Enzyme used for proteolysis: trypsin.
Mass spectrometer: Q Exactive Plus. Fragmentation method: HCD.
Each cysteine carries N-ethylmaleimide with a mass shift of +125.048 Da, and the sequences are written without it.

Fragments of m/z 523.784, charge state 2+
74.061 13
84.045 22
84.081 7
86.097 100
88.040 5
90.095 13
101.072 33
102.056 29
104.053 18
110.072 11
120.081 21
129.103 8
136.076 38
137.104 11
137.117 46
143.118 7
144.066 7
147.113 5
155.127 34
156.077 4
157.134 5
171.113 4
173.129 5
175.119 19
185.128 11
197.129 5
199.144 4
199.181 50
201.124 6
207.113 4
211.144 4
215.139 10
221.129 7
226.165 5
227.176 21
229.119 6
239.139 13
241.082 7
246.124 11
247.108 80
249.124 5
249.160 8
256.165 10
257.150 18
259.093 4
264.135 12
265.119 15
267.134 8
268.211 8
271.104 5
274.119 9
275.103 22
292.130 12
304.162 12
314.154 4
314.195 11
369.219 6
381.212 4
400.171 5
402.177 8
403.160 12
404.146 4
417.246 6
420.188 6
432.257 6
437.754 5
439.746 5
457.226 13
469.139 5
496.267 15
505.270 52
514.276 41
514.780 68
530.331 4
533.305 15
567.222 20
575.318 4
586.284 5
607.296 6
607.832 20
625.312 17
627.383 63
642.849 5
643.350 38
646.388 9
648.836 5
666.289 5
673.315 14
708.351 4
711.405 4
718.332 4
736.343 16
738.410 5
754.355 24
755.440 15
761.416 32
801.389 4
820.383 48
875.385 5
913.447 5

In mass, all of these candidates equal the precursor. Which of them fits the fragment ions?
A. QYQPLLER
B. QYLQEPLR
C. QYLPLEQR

Candidate A, QYQPLLER. The b and y ions that match come to 9 for A, 3 for B and 3 for C.

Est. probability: 0.99
Ion assignments:
84.045	imm(E-H2O)
86.097	imm(L/I)
101.072	a1
102.056	imm(E)
136.076	imm(Y)
175.119	y1
264.135	a2
274.119	b2-H2O
275.103	b2-NH3
292.130	b2
304.162	y2
314.195	y5^2
369.219	y6-H2O^2
402.177	b3-H2O
403.160	b3-NH3
417.246	y3
420.188	b3
514.780	p-H2O^2
530.331	y4
627.383	y5
738.410	y6-NH3
755.440	y6